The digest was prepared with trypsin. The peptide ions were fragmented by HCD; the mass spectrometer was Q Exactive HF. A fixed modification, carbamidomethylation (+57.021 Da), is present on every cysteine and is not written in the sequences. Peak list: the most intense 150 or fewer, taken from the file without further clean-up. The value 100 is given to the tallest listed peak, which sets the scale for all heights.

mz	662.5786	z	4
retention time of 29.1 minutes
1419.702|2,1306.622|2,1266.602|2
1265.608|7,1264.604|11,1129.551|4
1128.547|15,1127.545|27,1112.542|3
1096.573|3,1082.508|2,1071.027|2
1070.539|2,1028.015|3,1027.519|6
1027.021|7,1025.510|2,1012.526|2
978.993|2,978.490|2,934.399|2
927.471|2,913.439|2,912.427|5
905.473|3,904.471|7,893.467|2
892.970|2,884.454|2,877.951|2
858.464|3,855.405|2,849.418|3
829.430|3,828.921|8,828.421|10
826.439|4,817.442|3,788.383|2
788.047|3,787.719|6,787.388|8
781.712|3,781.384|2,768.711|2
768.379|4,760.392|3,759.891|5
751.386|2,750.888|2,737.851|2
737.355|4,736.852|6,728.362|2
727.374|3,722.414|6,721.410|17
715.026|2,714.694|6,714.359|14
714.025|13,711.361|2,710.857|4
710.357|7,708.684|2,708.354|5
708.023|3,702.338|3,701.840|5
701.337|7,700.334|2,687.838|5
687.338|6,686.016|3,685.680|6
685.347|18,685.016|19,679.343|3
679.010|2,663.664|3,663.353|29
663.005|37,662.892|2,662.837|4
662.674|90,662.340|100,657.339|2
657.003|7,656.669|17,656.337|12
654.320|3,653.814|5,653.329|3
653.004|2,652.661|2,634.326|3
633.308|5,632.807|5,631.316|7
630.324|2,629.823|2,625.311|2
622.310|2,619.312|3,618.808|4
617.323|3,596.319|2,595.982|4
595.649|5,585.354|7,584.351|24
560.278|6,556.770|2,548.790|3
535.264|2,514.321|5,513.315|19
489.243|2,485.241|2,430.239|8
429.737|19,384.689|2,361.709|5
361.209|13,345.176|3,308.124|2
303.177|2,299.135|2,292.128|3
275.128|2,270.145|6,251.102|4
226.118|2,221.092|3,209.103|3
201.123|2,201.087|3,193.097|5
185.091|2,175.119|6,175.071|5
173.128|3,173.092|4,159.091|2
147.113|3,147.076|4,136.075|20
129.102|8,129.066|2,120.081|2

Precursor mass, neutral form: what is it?
The neutral mass is 2646.285 Da, from (m/z − 1.00728) × 4.

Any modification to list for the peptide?
Modifications to report: none.

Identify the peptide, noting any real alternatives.
#1 SSLGYSPSNVHVIGHSLGSHAAGEAGR	firm, 99%

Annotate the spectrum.
ion	m/z
y1	175.119
y3	303.177
y5	489.243
y6	560.278
y7	631.316
y8	768.379
y8^2	384.689
y9	855.405
y10	912.427
y11	1025.510
y12	1112.542
y12^2	556.770
y14	1306.622
y14^2	653.814
y15	1419.702
y15^2	710.357
y16^2	759.891
y17^2	828.421
y18^2	877.951
y20^2	978.490
y20^3	652.661
y21^2	1027.021
y21^3	685.016
y22^2	1070.539
y22^3	714.025
y24^3	787.388
b2	175.071
b4	345.176
y16-H2O^2	750.888
b3-H2O	270.145
b22-H2O^2	1071.027
a2	147.076
PSN internal	299.135
GYS internal	308.124
PSNVH internal	535.264
PSNVHV internal	634.326
immonium Y	136.075
y14^2+i	654.320
y21^3+i	685.347
y21^3+2i	685.680
y21^3+3i	686.016
y15^2+i	710.857
y15^2+2i	711.361
y22^3+i	714.359
y22^3+2i	714.694
y22^3+3i	715.026
y16-H2O^2+i	751.386
y16^2+i	760.392
y24^3+i	787.719
y24^3+2i	788.047
y24^3+3i	788.383
y17^2+i	828.921
y17^2+2i	829.430
y10+i	913.439
y20^2+i	978.993
y21^2+i	1027.519
y21^2+2i	1028.015

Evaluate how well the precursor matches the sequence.
The calculated m/z comes out at 662.5797, for an error of -1.7 ppm.